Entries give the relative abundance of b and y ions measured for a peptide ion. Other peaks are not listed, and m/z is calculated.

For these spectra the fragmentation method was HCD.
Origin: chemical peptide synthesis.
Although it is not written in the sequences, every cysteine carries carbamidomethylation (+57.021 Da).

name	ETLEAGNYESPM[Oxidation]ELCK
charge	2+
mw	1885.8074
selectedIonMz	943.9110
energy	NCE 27
m/z;相対強度;帰属
147.113;0.11;y1
231.098;0.19;b2
307.143;0.44;y2
344.182;0.19;b3
420.228;0.20;y3
473.224;0.28;b4
544.261;0.15;b5
549.270;0.12;y4
601.283;0.05;b6
672.284;0.02;y11²⁺
696.305;0.04;y5
707.802;0.06;y12²⁺
715.326;0.09;b7
772.324;0.07;y13²⁺
793.358;0.91;y6
828.866;0.12;y14²⁺
878.389;0.15;b8
879.390;0.04;y15²⁺
880.390;0.99;y7
1007.432;0.07;b9
1009.433;0.76;y8
1094.464;0.06;b10
1172.496;0.54;y9
1286.539;0.30;y10
1338.552;0.01;b12
1343.561;1.00;y11
1414.598;0.67;y12
1467.594;0.01;b13
1543.640;0.19;y13
1580.678;0.02;b14
1656.724;0.03;y14

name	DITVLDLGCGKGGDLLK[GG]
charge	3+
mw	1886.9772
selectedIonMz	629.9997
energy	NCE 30
m/z;相対強度;帰属
229.118;0.45;b2
261.156;1.00;y1
330.166;0.27;b3
374.240;0.25;y2
429.234;0.16;b4
487.324;0.07;y3
531.274;0.05;y9²⁺
559.785;0.07;y10²⁺
602.351;0.03;y4
616.327;0.12;y11²⁺
657.345;0.01;b6
659.372;0.02;y5
673.840;0.25;y12²⁺
716.394;0.06;y6
730.382;0.39;y13²⁺
779.917;0.11;y14²⁺
827.451;0.01;b8
830.440;0.20;y15²⁺
844.489;0.02;y7
901.510;0.10;y8
1044.503;0.01;b10
1061.541;0.06;y9
1118.562;0.20;y10
1231.646;0.05;y11
1286.641;0.02;b13
1346.673;0.05;y12
1459.757;0.02;y13

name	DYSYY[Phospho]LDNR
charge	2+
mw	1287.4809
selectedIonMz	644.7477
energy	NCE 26
m/z;相対強度;帰属
175.119;0.09;y1
279.098;0.35;b2
289.162;0.24;y2
366.130;0.17;b3
404.189;0.15;y3
462.187;0.22;y6²⁺
505.703;0.57;y7²⁺
517.273;0.24;y4
587.234;0.03;y8²⁺
760.303;0.68;y5
772.223;0.02;b5
885.307;0.02;b6
923.366;0.55;y6
1010.398;1.00;y7

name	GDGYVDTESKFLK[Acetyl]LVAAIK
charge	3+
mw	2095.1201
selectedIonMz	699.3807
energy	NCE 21
m/z;相対強度;帰属
147.113;0.04;y1
173.056;0.02;b2
230.077;0.03;b3
331.234;0.03;y3
392.768;0.03;y7²⁺
393.140;0.11;b4
402.271;0.03;y4
449.310;0.02;y8²⁺
492.209;0.11;b5
501.340;0.06;y5
586.892;0.02;y10²⁺
600.264;0.02;b11²⁺
607.236;0.02;b6
614.424;0.09;y6
630.408;0.08;y11²⁺
656.806;0.03;b12²⁺
694.929;0.08;y12²⁺
708.284;0.02;b7
741.859;0.08;b13²⁺
745.453;0.19;y13²⁺
784.529;0.08;y7
798.401;0.06;b14²⁺
802.967;0.94;y14²⁺
847.935;0.04;b15²⁺
852.501;1.00;y15²⁺
883.454;0.04;b16²⁺
897.613;0.02;y8
918.973;0.04;b17²⁺
934.032;0.07;y16²⁺
962.543;0.20;y17²⁺
975.515;0.04;b18²⁺
1044.682;0.02;y9

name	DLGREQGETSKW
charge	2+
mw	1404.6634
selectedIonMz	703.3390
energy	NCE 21
m/z;相対強度;帰属
205.097;0.14;y1
229.118;0.03;b2
333.192;0.17;y2
420.224;0.09;y3
442.241;0.04;b4
493.731;0.03;b9²⁺
521.272;0.13;y4
537.247;0.04;b10²⁺
571.283;0.06;b5
589.283;0.10;y10²⁺
601.294;0.80;b11²⁺
645.826;1.00;y11²⁺
699.342;0.11;b6
707.336;0.04;y6
756.363;0.01;b7
835.394;0.02;y7
885.406;0.25;b8
986.454;0.21;b9
1073.486;0.41;b10
1201.581;0.11;b11

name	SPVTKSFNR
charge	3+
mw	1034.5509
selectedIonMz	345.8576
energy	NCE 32
m/z;相対強度;帰属
175.119;0.13;y1
185.092;0.06;b2
289.162;0.13;y2
326.182;0.13;y5²⁺
376.706;0.19;y6²⁺
426.240;0.10;y7²⁺
436.230;0.22;y3
474.767;0.01;y8²⁺
523.262;1.00;y4
651.357;0.33;y5
752.405;0.36;y6
851.473;0.05;y7

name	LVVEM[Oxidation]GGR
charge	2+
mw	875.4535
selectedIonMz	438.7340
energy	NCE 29
m/z;相対強度;帰属
175.119;0.02;y1
213.160;0.40;b2
283.124;0.01;y5²⁺
289.162;0.06;y3
312.228;0.02;b3
332.658;0.12;y6²⁺
382.192;0.02;y7²⁺
436.197;0.16;y4
565.240;0.33;y5
664.308;1.00;y6
763.377;0.12;y7

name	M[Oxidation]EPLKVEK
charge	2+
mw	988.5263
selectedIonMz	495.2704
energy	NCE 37
m/z;相対強度;帰属
147.113;0.30;y1
276.155;0.17;y2
277.085;0.26;b2
357.231;0.25;y6²⁺
374.138;0.03;b3
375.224;0.30;y3
487.222;0.03;b4
503.319;0.27;y4
616.403;0.14;y5
713.456;1.00;y6
842.498;0.04;y7

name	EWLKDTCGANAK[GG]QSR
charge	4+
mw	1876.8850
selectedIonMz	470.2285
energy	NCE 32
m/z;相対強度;帰属
175.119;0.21;y1
262.151;0.42;y2
316.129;0.03;b2
316.677;0.04;y4²⁺
352.196;0.21;y5²⁺
390.210;1.00;y3
409.217;0.14;y6²⁺
444.736;0.13;y7²⁺
473.247;0.12;y8²⁺
483.900;0.07;y12³⁺
521.595;0.05;y13³⁺
553.262;0.13;y9²⁺
632.347;0.43;y4
661.299;0.05;y11²⁺
703.385;0.32;y5
725.347;0.12;y12²⁺
773.383;0.04;b6
817.427;0.22;y6
888.465;0.06;y7
945.486;0.08;y8

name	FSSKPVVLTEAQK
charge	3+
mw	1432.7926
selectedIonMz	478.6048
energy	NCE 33
m/z;相対強度;帰属
147.113;0.15;y1
235.108;0.22;b2
274.147;0.01;b5²⁺
275.171;0.17;y2
288.653;0.04;y5²⁺
323.682;0.04;b6²⁺
345.195;0.04;y6²⁺
346.208;0.44;y3
373.216;0.02;b7²⁺
450.235;0.06;b4
475.251;0.33;y4
492.790;0.12;y9²⁺
547.287;0.03;b5
556.837;0.05;y10²⁺
576.299;1.00;y5
600.353;0.03;y11²⁺
643.869;0.09;y12²⁺
646.356;0.41;b6
689.383;0.58;y6
745.424;0.38;b7
788.451;0.15;y7
858.508;0.03;b8
887.520;0.04;y8
984.572;0.31;y9

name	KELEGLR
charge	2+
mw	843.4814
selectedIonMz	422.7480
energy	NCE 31
m/z;相対強度;帰属
175.119;0.34;y1
258.145;0.06;b2
288.203;0.01;y2
345.224;0.26;y3
474.267;0.25;y4
587.351;0.99;y5
716.394;1.00;y6

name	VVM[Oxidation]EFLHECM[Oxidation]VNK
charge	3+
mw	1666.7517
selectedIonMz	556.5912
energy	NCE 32
m/z;相対強度;帰属
147.113;0.25;y1
199.144;0.51;b2
261.156;0.41;y2
346.180;0.09;b3
360.224;0.09;y3
467.199;0.24;y7²⁺
475.222;0.01;b4
507.260;0.04;y4
523.742;0.12;y8²⁺
597.276;0.22;y9²⁺
622.291;0.01;b5
654.775;0.01;b10²⁺
661.797;0.33;y10²⁺
667.290;0.18;y5
704.309;0.16;b11²⁺
735.315;1.00;y11²⁺
784.849;0.34;y12²⁺
796.333;0.26;y6
933.392;0.36;y7
1046.476;0.15;y8
1193.544;0.07;y9
1308.542;0.02;b10
1322.587;0.04;y10

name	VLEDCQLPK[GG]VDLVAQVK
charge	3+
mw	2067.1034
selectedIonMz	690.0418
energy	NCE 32
m/z;相対強度;帰属
147.113;0.08;y1
213.160;0.32;b2
246.181;0.11;y2
342.202;0.05;b3
374.240;0.07;y3
445.277;0.25;y4
457.229;0.04;b4
544.345;0.14;y5
557.335;0.04;y9²⁺
605.861;1.00;y10²⁺
617.260;0.03;b5
657.429;0.16;y6
662.403;0.11;y11²⁺
745.319;0.08;b6
772.456;0.34;y7
806.448;0.03;y13²⁺
858.403;0.07;b7
863.961;0.02;y14²⁺
871.525;0.23;y8
928.483;0.05;y15²⁺
985.025;0.03;y16²⁺
1113.663;0.05;y9
1210.715;0.62;y10
1323.799;0.08;y11
1451.858;0.01;y12

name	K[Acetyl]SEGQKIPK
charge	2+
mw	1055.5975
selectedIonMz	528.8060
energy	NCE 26
m/z;相対強度;帰属
147.113;0.12;y1
244.166;1.00;y2
258.145;0.13;b2
357.250;0.09;y3
387.187;0.06;b3
407.227;0.02;b7²⁺
443.753;0.04;y8²⁺
455.753;0.06;b8²⁺
670.425;0.13;y6
700.362;0.13;b6
799.467;0.20;y7
813.446;0.86;b7
886.499;0.19;y8
910.499;0.05;b8